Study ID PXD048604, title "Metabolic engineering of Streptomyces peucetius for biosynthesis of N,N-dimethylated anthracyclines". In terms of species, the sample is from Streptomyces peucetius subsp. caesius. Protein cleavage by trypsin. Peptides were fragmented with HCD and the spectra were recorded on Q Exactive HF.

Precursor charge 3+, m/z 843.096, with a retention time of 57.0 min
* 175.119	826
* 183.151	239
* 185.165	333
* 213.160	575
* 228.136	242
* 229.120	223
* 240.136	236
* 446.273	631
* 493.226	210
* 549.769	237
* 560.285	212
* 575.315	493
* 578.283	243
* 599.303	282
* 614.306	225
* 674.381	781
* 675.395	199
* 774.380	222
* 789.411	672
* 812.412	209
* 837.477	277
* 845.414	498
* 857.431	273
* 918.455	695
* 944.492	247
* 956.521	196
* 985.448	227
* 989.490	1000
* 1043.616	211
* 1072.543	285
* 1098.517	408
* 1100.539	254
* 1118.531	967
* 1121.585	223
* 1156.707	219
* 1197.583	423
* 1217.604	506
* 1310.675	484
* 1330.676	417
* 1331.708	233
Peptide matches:
1. SAQSENPDRIVLVEAEDVETAVR (confidence 99%)
PTMs: none | Monoisotopic mass: 2526.2562 Da | Matched intensity: 69% | Bond coverage: 12 of 22 | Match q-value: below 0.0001 | Precursor neutral mass: 2526.266 Da | Order not fixed by the main ion series: S1-R9, T20-V22
Fragment ions:
* 175.119 = y1
* 185.165 = internal-IV-CO
* 213.160 = internal-IV
* 229.120 = internal-VE
* 446.273 = y4
* 493.226 = b9(2+)
* 549.769 = b10(2+)
* 575.315 = y5
* 599.303 = b11(2+)
* 674.381 = y6
* 789.411 = y7
* 918.455 = y8
* 985.448 = b9
* 989.490 = y9
* 1098.517 = b10
* 1100.539 = y10-H2O
* 1118.531 = y10
* 1197.583 = b11
* 1217.604 = y11
* 1310.675 = b12
* 1330.676 = y12